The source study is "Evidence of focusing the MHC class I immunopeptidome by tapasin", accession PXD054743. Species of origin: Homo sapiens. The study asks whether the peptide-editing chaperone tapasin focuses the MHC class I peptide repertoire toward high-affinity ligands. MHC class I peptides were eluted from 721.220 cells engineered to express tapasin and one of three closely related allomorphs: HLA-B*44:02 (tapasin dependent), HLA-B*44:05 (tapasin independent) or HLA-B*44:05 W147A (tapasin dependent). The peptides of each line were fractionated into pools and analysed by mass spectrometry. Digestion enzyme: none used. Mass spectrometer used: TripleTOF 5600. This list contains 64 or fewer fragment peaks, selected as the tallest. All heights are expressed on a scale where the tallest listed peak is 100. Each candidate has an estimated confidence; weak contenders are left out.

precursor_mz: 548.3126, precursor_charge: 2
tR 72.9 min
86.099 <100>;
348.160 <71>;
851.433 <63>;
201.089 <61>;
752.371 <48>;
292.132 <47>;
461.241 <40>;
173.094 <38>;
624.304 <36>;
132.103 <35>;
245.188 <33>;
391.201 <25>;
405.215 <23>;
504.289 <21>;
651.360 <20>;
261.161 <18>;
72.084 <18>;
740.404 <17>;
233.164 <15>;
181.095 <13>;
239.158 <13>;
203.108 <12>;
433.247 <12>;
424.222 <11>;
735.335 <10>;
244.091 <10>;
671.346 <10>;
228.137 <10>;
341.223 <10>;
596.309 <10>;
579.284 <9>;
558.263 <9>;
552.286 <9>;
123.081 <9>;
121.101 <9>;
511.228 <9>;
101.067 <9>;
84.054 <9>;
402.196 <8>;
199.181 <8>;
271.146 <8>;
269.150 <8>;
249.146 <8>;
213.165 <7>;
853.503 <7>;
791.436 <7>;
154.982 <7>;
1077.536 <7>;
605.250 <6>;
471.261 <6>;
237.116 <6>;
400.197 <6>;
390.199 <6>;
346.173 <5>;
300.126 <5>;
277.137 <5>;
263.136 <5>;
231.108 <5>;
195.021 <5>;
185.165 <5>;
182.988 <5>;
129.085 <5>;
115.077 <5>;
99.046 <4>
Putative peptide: AEFLYQVLI (confidence 0.95)
Modifications: none
Precursor error: +8.6 ppm
Intensity explained: 68%
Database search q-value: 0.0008
Organism: Homo sapiens
Measured neutral mass: 1094.611 Da
Matched peaks:
132.103 → y1
245.188 → y2
201.089 → b2
348.160 → b3
461.241 → b4
624.304 → b5
752.371 → b6
851.433 → b7
735.335 → b6-NH3
173.094 → a2
433.247 → a4
596.309 → a5
228.137 → int QV
261.161 → int FL
292.132 → int YQ
341.223 → int QVL
391.201 → int YQV
405.215 → int LYQ
504.289 → int LYQV
552.286 → int FLYQ
72.084 → Imm-V
86.099 → Imm-L/I